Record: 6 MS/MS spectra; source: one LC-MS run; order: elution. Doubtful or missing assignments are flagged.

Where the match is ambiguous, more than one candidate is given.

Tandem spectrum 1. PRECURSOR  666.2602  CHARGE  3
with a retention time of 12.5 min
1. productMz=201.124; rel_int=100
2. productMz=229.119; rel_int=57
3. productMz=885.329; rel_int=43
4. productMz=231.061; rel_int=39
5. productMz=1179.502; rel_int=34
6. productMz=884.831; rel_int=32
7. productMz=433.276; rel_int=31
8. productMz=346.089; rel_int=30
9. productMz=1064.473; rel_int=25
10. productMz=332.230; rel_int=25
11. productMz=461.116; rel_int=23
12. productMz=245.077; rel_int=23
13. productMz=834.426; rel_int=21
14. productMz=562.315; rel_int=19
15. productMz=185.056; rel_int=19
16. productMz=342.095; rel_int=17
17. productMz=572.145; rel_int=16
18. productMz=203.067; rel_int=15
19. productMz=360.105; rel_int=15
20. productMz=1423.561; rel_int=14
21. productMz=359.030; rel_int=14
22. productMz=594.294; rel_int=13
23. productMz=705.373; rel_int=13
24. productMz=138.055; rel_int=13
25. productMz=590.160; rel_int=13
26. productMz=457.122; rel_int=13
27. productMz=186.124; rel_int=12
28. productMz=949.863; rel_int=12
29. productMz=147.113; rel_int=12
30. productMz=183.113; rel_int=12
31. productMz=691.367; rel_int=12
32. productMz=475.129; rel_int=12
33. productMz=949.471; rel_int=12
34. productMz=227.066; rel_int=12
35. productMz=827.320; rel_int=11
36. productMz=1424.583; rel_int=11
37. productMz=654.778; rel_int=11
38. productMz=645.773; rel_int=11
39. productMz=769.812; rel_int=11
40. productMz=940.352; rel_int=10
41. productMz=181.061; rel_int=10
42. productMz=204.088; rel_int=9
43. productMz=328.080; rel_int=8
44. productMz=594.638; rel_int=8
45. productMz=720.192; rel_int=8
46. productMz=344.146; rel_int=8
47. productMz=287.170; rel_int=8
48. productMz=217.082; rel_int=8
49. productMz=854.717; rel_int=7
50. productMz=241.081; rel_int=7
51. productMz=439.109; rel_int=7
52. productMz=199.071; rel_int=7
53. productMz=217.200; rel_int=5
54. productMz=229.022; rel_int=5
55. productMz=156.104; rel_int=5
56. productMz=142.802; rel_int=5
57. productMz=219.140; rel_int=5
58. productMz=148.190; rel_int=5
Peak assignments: 201.124 (a2), 229.119 (b2), 885.329 (y15++ isotope), 231.061 (internal DD), 1179.502 (y10), 884.831 (y15++), 433.276 (y4), 346.089 (internal DDD), 1064.473 (y9), 332.230 (y3), 461.116 (internal DDDD), 245.077 (internal ED), 834.426 (y7), 562.315 (y5), 342.095 (internal EDD-H2O), 203.067 (internal DD-CO), 360.105 (internal EDD), 1423.561 (y12), 186.124 (internal GK), 147.113 (y1), 691.367 (y6), 475.129 (internal EDDD), 227.066 (internal ED-H2O), 827.320 (y14++), 654.778 (y11++), 645.773 (y11-H2O++), 769.812 (y13++), 940.352 (y16-H2O++), 344.146 (b3), 287.170 (internal TGK), 217.082 (internal ED-CO)
Hits:
* VEDDDDEDDDE(me)EETGKK | 45%
* VEDDDDEDDDEE(me)ETGKK | 35%
* other | 20%

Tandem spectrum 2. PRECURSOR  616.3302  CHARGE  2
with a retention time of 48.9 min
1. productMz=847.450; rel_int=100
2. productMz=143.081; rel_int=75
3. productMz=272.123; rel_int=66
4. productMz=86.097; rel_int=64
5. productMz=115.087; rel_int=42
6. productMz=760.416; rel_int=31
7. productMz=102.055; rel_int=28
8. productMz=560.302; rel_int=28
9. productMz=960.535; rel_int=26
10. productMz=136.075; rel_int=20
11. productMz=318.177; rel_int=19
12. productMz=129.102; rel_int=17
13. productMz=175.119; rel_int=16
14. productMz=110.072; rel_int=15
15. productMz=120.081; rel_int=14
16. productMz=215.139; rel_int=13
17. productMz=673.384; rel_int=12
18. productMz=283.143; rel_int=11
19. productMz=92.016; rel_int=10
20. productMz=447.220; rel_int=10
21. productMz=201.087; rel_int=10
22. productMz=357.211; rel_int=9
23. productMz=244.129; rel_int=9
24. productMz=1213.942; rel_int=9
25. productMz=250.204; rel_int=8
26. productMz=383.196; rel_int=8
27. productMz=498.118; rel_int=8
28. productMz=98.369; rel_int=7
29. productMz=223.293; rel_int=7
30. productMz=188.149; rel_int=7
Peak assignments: 847.450 (y7), 143.081 (b2), 272.123 (b3), 86.097 (immonium L/I), 115.087 (a2), 760.416 (y6), 102.055 (immonium E), 560.302 (y4), 960.535 (y8), 318.177 (y2), 175.119 (y1), 673.384 (y5), 447.220 (y3), 201.087 (internal AE), 244.129 (a3)
Hits:
* AAEISSILEE(me)R | 85%
* AAEISSILE(me)ER | 5%
Matched intensity: 77% | From protein: ATP synthase subunit alpha, mitochondrial-like (LOC108253615, A0A3Q0JCM3) | Taxon: Diaphorina citri | Order not shown by the fragments: none

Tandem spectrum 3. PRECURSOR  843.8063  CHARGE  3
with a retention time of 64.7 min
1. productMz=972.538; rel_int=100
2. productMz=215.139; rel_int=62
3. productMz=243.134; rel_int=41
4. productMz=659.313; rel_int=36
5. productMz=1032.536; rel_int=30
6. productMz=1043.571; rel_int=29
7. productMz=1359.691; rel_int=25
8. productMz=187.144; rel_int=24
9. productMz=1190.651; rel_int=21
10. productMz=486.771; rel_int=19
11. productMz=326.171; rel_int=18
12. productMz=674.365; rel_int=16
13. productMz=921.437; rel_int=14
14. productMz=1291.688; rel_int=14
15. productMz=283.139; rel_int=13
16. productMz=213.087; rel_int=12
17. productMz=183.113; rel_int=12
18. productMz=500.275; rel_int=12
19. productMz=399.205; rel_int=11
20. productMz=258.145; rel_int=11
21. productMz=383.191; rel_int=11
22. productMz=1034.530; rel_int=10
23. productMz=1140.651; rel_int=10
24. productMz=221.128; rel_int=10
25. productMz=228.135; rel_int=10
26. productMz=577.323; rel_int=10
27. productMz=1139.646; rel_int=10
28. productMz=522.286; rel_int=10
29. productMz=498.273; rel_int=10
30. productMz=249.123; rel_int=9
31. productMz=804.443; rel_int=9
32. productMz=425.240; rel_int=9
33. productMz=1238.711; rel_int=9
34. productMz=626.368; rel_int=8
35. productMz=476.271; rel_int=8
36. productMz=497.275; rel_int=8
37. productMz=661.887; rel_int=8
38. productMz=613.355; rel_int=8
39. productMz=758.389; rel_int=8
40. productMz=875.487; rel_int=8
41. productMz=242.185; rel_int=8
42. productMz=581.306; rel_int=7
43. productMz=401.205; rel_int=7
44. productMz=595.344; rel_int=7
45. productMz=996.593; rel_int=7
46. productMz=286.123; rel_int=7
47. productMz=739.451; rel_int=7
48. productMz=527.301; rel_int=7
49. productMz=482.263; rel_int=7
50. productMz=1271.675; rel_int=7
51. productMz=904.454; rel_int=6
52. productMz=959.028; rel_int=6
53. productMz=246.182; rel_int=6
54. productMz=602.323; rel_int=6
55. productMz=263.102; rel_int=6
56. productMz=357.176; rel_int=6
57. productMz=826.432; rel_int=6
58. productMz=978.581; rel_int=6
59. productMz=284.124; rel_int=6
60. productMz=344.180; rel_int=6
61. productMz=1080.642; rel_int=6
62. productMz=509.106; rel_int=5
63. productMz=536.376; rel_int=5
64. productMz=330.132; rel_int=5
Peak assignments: 972.538 (y9), 215.139 (a2), 243.134 (b2), 1043.571 (y10), 1190.651 (y11), 486.771 (y9++), 326.171 (b3-H2O), 1291.688 (y12), 283.139 (internal PAN), 500.275 (b5), 399.205 (internal PGML), 258.145 (internal TGV), 383.191 (b4-H2O), 1140.651 (b11 isotope), 221.128 (internal TF-CO), 228.135 (internal NL), 577.323 (y5), 1139.646 (b11), 522.286 (y10++), 498.273 (internal PGMLV), 249.123 (internal TF), 804.443 (y7), 1238.711 (b12), 476.271 (y4), 497.275 (internal PANLT), 613.355 (b6), 875.487 (y8), 242.185 (internal IK), 401.205 (b4), 595.344 (b6-H2O), 286.123 (internal PGM), 482.263 (b5-H2O), 959.028 (y18++), 246.182 (y2), 344.180 (b3)
Hits:
* VE(me)TGVIKPGMLVTFAPANLTTEVK | 90%
Matched intensity: 64% | From protein: Elongation factor 1-alpha (LOC103514985, A0A1S3DCE5) | Taxon: Diaphorina citri | Order not shown by the fragments: V1-E2, K7-L11, N18-L19, T21-E22, V23-K24

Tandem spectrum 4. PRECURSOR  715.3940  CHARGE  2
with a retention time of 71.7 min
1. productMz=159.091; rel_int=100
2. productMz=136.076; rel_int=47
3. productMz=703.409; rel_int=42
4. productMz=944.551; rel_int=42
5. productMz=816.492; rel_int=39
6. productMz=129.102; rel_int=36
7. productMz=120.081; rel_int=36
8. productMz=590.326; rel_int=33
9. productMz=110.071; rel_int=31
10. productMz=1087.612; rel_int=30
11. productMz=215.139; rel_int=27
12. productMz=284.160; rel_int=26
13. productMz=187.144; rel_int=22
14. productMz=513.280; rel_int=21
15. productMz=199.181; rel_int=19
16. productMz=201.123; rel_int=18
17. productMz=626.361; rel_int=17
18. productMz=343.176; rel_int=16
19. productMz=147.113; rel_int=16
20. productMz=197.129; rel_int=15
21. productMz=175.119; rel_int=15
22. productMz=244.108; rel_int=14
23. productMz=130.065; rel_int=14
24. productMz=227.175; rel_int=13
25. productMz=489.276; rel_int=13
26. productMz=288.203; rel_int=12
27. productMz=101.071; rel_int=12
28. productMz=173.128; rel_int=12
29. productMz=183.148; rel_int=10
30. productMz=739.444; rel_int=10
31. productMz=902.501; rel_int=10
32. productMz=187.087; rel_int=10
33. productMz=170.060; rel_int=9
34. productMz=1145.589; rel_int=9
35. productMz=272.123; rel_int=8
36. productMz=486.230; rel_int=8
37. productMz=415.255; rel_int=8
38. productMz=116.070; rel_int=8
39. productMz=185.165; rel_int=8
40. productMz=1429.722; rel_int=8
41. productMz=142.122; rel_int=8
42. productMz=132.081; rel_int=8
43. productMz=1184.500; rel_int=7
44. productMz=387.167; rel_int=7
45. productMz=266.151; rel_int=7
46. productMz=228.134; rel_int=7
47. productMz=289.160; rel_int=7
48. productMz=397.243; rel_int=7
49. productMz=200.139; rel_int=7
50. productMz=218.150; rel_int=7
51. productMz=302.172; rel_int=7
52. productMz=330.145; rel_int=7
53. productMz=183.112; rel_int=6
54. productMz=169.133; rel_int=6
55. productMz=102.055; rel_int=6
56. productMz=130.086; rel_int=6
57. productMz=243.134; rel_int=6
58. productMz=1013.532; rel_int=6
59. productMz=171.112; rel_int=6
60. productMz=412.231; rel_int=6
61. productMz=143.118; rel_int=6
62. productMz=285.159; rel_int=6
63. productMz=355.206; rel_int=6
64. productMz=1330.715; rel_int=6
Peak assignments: 159.091 (immonium W), 703.409 (y6), 944.551 (y8), 816.492 (y7), 129.102 (a2), 590.326 (y5), 1087.612 (y9), 284.160 (internal LTS-H2O), 343.176 (b3), 175.119 (y1), 489.276 (y4), 101.071 (immonium Q), 486.230 (b4), 415.255 (internal LLTS), 387.167 (internal GWE(me)), 289.160 (y2), 302.172 (internal LTS), 1330.715 (y11)
Hits:
* VGWE(me)QLLTSINR | 90%
Matched intensity: 45% | From protein: Alpha-actinin, sarcomeric (LOC103514051, A0A3Q0J343) | Taxon: Diaphorina citri | Order not shown by the fragments: G2-W3, S9-I10

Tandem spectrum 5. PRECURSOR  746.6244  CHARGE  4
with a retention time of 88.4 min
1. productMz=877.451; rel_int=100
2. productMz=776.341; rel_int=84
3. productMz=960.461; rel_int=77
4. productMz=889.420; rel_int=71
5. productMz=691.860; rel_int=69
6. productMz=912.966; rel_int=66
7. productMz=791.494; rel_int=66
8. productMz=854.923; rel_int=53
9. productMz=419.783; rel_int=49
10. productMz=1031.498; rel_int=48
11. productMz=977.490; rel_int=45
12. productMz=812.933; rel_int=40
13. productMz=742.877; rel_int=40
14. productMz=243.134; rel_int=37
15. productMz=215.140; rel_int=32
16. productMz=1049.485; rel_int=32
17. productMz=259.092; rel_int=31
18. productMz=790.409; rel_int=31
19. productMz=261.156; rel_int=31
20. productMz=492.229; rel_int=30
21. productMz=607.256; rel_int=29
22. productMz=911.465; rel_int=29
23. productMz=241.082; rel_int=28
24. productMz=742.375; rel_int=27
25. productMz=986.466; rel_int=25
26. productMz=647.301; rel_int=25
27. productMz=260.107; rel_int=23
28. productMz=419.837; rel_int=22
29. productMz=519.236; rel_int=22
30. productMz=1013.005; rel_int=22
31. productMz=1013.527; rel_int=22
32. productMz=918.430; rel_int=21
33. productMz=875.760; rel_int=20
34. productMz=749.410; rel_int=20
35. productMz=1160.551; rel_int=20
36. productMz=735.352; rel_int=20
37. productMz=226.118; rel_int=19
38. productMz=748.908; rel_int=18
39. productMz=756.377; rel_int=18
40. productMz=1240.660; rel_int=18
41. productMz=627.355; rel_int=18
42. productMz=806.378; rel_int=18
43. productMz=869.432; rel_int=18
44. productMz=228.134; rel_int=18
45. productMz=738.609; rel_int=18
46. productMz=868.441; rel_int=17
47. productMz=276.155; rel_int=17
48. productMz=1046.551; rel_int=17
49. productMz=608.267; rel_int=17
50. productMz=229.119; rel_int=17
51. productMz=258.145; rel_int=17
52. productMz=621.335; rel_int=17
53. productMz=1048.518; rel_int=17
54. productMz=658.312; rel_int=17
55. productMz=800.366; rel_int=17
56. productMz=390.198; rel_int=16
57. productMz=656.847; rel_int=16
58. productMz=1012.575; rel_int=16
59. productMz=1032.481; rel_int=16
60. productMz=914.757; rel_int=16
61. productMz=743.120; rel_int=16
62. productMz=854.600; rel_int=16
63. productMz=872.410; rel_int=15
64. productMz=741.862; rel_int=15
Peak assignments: 854.923 (b15++), 1049.485 (y9), 790.409 (b14++), 492.229 (y4), 607.256 (y5), 911.465 (b16++), 742.375 (precursor-NH3++++), 986.466 (y17++), 735.352 (y6), 806.378 (y7), 276.155 (y2), 258.145 (y2-H2O), 1012.575 (b9), 914.757 (y24+++)
Hits:
* KLEGELQTLHSDLDELLNEAKN(deam)SEEK | 90%
Matched intensity: 19% | From protein: Myosin heavy chain, muscle-like (LOC103512418, A0A3Q0IZQ4) | Taxon: Diaphorina citri | Order not shown by the fragments: K1-L2, E3-L9, H10-D14, N18-E19, S23-E24, E25-K26

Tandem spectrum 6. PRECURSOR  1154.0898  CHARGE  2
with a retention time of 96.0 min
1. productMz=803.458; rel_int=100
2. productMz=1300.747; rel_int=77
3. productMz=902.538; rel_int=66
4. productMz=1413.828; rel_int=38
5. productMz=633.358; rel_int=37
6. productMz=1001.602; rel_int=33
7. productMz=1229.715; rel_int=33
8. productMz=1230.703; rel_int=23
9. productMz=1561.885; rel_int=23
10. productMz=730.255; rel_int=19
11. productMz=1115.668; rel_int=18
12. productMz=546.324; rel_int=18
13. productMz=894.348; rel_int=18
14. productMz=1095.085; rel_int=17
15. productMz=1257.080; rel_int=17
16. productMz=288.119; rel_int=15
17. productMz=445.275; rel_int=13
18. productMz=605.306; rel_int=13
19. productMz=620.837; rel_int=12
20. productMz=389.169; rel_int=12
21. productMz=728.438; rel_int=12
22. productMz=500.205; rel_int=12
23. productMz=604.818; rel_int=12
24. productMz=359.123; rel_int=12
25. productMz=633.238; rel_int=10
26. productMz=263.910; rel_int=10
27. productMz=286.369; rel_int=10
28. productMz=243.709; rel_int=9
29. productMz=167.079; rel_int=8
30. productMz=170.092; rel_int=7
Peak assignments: 803.458 (y8), 1300.747 (y13), 902.538 (y9), 1413.828 (y14), 633.358 (y6), 1001.602 (y10), 1229.715 (y12), 730.255 (b7-NH3), 546.324 (y5), 894.348 (b8), 288.119 (b3), 445.275 (y4), 389.169 (b4), 728.438 (y7-H2O), 500.205 (b5-H2O), 633.238 (b6)
Hits:
* SGE(me)TEDNFIADLVVGLSTGQIK | 85%
* other | 15%
Matched intensity: 73% | From protein: Enolase (LOC103518187, A0A3Q0JGQ6) | Taxon: Diaphorina citri | Order not shown by the fragments: S1-E3, E5-D6, N7-F8, D11-L12, G15-L16, G19-K22

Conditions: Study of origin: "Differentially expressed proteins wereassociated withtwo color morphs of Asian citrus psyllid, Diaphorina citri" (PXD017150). The sample comes from Diaphorina citri. The protease here was trypsin. Instrument of acquisition: Q Exactive.